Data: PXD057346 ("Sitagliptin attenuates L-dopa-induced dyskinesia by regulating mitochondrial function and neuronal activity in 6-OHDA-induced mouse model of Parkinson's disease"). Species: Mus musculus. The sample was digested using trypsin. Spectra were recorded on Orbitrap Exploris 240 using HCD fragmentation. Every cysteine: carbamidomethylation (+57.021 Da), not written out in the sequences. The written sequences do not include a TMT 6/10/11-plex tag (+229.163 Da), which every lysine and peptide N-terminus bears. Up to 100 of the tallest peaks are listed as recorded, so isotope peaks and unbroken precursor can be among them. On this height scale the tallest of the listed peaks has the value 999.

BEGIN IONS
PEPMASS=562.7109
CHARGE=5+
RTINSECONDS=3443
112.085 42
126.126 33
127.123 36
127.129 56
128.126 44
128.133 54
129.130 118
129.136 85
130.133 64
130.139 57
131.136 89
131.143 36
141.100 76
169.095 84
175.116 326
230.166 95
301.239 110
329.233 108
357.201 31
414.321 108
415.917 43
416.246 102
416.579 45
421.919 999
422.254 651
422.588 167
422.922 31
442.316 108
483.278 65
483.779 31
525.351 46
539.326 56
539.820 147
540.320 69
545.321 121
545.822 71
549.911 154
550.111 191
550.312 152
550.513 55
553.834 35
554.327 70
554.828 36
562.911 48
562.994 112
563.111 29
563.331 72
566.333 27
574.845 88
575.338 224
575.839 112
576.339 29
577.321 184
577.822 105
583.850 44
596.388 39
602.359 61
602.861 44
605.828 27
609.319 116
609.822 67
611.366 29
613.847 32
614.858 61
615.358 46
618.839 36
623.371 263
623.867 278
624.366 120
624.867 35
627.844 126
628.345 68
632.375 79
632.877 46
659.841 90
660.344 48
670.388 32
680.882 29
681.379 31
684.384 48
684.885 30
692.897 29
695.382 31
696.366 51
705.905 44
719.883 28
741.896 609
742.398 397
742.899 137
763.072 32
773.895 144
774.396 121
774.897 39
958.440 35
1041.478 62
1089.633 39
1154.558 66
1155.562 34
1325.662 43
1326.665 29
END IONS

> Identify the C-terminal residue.
R, arginine.

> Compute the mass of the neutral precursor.
First m/z − 1.00728, then × 5: 2808.518 Da.

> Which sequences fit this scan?
VIM[Oxidation]ATNRADTLDPALLRPGRLDR
Confidence: firm, 99%

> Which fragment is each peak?
- imm(R-NH3), 112.085
- reporter ion, 126.126
- reporter ion, 127.123
- reporter ion, 127.129
- reporter ion, 128.126
- reporter ion, 128.133
- reporter ion, 129.130
- reporter ion, 129.136
- reporter ion, 130.133
- reporter ion, 130.139
- reporter ion, 131.136
- reporter ion, 131.143
- int. PA-CO, 141.100
- int. PA, 169.095
- y1, 175.116
- whole tag, 230.166
- a1, 301.239
- b1, 329.233
- y6 2+, 357.201
- a2, 414.321
- y11 3+, 421.919
- y11 3+ iso1, 422.254
- y11 3+ iso2, 422.588
- y11 3+ iso3, 422.922
- b2, 442.316
- y8-NH3 2+, 483.278
- y8-NH3 2+ iso1, 483.779
- b3-CH4SO, 525.351
- y9-H2O 2+, 539.326
- y9-NH3 2+, 539.820
- y9-NH3 2+ iso1, 540.320
- precursor-CH4SO 5+, 549.911
- precursor-CH4SO 5+ iso1, 550.111
- precursor-CH4SO 5+ iso2, 550.312
- precursor-CH4SO 5+ iso3, 550.513
- y10-H2O 2+, 574.845
- y10-NH3 2+, 575.338
- y10-NH3 2+ iso1, 575.839
- y10-NH3 2+ iso2, 576.339
- y10 2+, 583.850
- b4-CH4SO, 596.388
- b9 2+, 609.319
- b9 2+ iso1, 609.822
- y11-H2O 2+, 623.371
- y11-NH3 2+, 623.867
- y11-NH3 2+ iso1, 624.366
- y11-NH3 2+ iso2, 624.867
- y11 2+, 632.375
- y11 2+ iso1, 632.877
- b10 2+, 659.841
- b10 2+ iso1, 660.344
- y12-H2O 2+, 680.882
- y12-NH3 2+, 681.379
- y6-H2O, 695.382
- y6-NH3, 696.366
- b12 2+, 773.895
- b12 2+ iso1, 774.396
- b12 2+ iso2, 774.897

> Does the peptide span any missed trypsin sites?
2; cleavage was missed after R7 and R20.

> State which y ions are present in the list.
y1, y6, y10 and y11.